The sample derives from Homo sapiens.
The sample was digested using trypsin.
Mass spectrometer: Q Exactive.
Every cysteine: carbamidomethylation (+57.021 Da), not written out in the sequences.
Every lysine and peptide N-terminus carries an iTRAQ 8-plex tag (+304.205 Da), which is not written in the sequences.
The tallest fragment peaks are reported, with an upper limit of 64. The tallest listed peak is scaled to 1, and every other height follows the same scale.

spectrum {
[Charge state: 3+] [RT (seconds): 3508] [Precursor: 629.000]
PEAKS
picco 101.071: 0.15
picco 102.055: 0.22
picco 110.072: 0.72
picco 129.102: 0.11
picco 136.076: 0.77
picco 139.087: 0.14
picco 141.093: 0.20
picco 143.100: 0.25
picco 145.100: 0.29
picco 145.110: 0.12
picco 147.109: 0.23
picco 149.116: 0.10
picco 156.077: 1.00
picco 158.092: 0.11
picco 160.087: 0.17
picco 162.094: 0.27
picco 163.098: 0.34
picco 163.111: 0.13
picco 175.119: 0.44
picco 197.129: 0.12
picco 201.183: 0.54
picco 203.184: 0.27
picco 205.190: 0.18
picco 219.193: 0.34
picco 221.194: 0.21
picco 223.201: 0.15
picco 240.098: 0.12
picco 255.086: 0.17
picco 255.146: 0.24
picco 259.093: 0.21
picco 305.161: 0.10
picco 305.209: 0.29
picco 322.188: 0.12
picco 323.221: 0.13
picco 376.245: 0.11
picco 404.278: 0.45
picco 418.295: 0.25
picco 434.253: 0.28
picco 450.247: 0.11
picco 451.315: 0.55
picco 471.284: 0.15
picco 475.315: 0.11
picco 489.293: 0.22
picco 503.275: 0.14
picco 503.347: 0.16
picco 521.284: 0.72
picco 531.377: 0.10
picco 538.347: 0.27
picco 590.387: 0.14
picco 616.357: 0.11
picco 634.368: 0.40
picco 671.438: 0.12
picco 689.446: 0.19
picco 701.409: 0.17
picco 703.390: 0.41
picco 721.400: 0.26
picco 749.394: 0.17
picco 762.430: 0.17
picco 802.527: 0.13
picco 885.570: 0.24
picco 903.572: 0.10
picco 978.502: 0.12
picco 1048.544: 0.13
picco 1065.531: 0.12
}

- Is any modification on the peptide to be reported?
  Nope.

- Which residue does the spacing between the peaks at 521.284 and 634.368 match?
  Observed 113.084, residue mass 113.084, matched to leucine or isoleucine (L/I).

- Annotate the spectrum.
  y1	175.119
y2	322.188
y3	450.247
y6	762.430
y8	978.502
y9	1065.531
b1	434.253
b2	521.284
b3	634.368
b4	721.400
y1-NH3	158.092
y2-NH3	305.161
b2-H2O	503.275
b3-H2O	616.357
b4-H2O	703.390
immonium Q	101.071
immonium E	102.055

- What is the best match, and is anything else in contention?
  ESISVSSEQLAQFR (0.99)

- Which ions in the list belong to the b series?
  b1, b2, b3 and b4.

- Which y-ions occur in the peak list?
  y1, y2, y3, y6, y8 and y9.